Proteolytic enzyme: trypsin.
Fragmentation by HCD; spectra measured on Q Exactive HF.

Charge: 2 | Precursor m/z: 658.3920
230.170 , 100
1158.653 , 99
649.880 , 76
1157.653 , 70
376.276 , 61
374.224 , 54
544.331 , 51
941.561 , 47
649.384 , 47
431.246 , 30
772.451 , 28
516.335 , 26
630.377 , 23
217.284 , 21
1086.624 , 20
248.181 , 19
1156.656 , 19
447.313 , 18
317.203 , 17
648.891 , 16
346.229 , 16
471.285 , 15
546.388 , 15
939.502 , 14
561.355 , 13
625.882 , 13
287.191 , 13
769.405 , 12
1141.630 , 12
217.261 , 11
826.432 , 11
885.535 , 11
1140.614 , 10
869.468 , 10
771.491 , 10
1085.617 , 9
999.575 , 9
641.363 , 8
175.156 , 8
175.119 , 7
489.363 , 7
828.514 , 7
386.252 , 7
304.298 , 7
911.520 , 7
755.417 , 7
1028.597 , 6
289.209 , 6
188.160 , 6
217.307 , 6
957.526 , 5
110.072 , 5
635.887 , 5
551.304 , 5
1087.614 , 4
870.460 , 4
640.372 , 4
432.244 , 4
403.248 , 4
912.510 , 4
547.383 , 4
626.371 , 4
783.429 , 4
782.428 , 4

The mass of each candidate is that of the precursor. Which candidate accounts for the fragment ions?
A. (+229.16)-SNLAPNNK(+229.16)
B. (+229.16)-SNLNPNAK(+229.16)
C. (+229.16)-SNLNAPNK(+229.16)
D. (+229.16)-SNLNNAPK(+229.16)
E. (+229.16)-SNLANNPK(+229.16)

Choose B, (+229.16)-SNLNPNAK(+229.16).

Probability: 98%
Matched peaks:
m/z 376.276: y1
m/z 447.313: y2
m/z 561.355: y3
m/z 772.451: y5
m/z 885.535: y6
m/z 999.575: y7
m/z 317.203: b1
m/z 431.246: b2
m/z 544.331: b3
m/z 869.468: b6
m/z 289.209: a1
m/z 403.248: a2
m/z 516.335: a3
m/z 649.384: precursor-H2O²⁺
m/z 649.880: precursor-NH3²⁺
m/z 230.170: whole tag